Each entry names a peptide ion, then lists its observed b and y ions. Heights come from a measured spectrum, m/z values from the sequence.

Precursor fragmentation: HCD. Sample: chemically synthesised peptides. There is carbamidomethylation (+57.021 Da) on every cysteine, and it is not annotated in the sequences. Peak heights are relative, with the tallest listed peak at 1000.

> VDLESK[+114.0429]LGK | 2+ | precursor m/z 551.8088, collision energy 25
147.1128   100 [y1]
204.1343   290 [y2]
215.1026   670 [b2]
317.2183   240 [y3]
328.1867   290 [b3]
388.2191   10 [y6 2+]
444.7611   900 [y7 2+]
457.2293   200 [b4]
502.2746   340 [y8 2+]
544.2613   40 [b5]
559.3562   180 [y4]
646.3882   1000 [y5]
775.4308   920 [y6]
786.3992   80 [b6]
888.5149   890 [y7]
899.4833   150 [b7]
956.5048   70 [b8]
1003.5419   560 [y8]

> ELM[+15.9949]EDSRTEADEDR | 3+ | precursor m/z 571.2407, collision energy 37
175.1190   370 [y1]
243.1339   40 [b2]
290.1459   240 [y2]
419.1885   290 [y3]
496.2256   40 [y8 2+]
534.2155   120 [y4]
539.7416   1000 [y9 2+]
597.2551   370 [y10 2+]
605.2526   180 [y5]
661.7764   470 [y11 2+]
734.2952   70 [y6]
735.2941   220 [y12 2+]
835.3428   120 [y7]

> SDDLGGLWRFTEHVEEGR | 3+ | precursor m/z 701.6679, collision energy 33
175.1190   30 [y1]
203.0663   180 [b2]
232.1404   100 [y2]
318.0932   520 [b3]
361.1830   60 [y3]
363.6801   80 [y6 2+]
490.2256   130 [y4]
589.2940   120 [y5]
630.3100   40 [y10 2+]
723.3497   130 [y11 2+]
726.3529   90 [y6]
757.8548   30 [b13 2+]
779.8917   50 [y12 2+]
807.3890   30 [b14 2+]
808.4024   190 [y13 2+]
836.9131   1000 [y14 2+]
855.3955   40 [y7]
893.4552   250 [y15 2+]
950.9686   240 [y16 2+]
956.4432   30 [y8]
1000.4847   10 [b9]
1008.4821   50 [y17 2+]
1103.5116   30 [y9]
1377.6433   40 [b12]

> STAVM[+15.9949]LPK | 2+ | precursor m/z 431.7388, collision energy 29
147.1128   220 [y1]
189.0870   350 [b2]
244.1656   510 [y2]
260.1241   40 [b3]
302.1804   40 [y5 2+]
337.6989   40 [y6 2+]
357.2496   140 [y3]
504.2850   290 [y4]
603.3535   450 [y5]
674.3906   1000 [y6]
775.4382   50 [y7]

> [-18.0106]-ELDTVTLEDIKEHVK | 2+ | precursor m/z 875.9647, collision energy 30
147.1128   80 [y1]
225.1234   90 [b2]
246.1812   130 [y2]
340.1503   130 [b3]
383.2401   190 [y3]
441.1980   810 [b4]
499.2693   40 [y8 2+]
512.2827   310 [y4]
540.2664   230 [b5]
555.8113   70 [y9 2+]
606.3351   360 [y10 2+]
640.3777   190 [y5]
641.3141   340 [b6]
655.8694   160 [y11 2+]
706.3932   190 [y12 2+]
753.3777   110 [b13 2+]
753.4617   150 [y6]
763.9067   50 [y13 2+]
802.9119   80 [b14 2+]
868.4887   330 [y7]
883.4407   40 [b8]
997.5313   540 [y8]
1110.6154   450 [y9]
1211.6631   1000 [y10]
1310.7314   120 [y11]
1368.6893   70 [b12]
1411.7792   20 [y12]
1505.7482   50 [b13]
1604.8167   30 [b14]

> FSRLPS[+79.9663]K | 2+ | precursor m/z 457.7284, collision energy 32
147.1128   310 [y1]
235.1077   140 [b2]
252.6501   70 [b4 2+]
301.1765   80 [b5 2+]
391.2088   790 [b3]
504.2929   1000 [b4]
601.3456   50 [b5]

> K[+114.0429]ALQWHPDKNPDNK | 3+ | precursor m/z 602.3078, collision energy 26
131.0815   30 [y2 2+]
147.1128   260 [y1]
261.1557   570 [y2]
314.1823   200 [b2]
427.2664   140 [b3]
439.7352   230 [b6 2+]
464.2302   390 [y8 2+]
473.2354   110 [y4]
532.7596   70 [y9 2+]
545.7751   220 [b8 2+]
555.3250   90 [b4]
587.2784   80 [y5]
625.7993   190 [y10 2+]
666.8440   90 [b10 2+]
689.8286   240 [y11 2+]
715.3734   90 [y6]
741.4042   110 [b5]
746.3706   1000 [y12 2+]
772.8839   620 [b12 2+]
781.8892   480 [y13 2+]
829.9053   80 [b13 2+]
830.4003   200 [y7]
878.4631   250 [b6]
927.4531   650 [y8]
1064.5120   50 [y9]

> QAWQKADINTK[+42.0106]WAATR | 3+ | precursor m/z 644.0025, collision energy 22
175.1190   30 [y1]
200.1030   110 [b2]
276.1666   70 [y2]
302.6637   100 [y5 2+]
347.2037   200 [y3]
386.1823   20 [b3]
387.7165   80 [y6 2+]
418.2408   380 [y4]
438.2403   200 [y7 2+]
471.2456   30 [b8 2+]
495.2618   120 [y8 2+]
514.2408   20 [b4]
528.2671   80 [b9 2+]
551.8038   30 [y9 2+]
578.7909   30 [b10 2+]
604.3202   1000 [y5]
663.8437   140 [b11 2+]
708.8834   80 [y12 2+]
756.8834   70 [b12 2+]
772.9126   100 [y13 2+]
774.4257   270 [y6]
792.4019   80 [b13 2+]
827.9205   20 [b14 2+]
828.3999   30 [b7]
865.9523   500 [y14 2+]
875.4734   230 [y7]
901.4708   90 [y15 2+]
941.4839   60 [b8]
989.5163   110 [y8]
1055.5269   30 [b9]
1156.5746   170 [b10]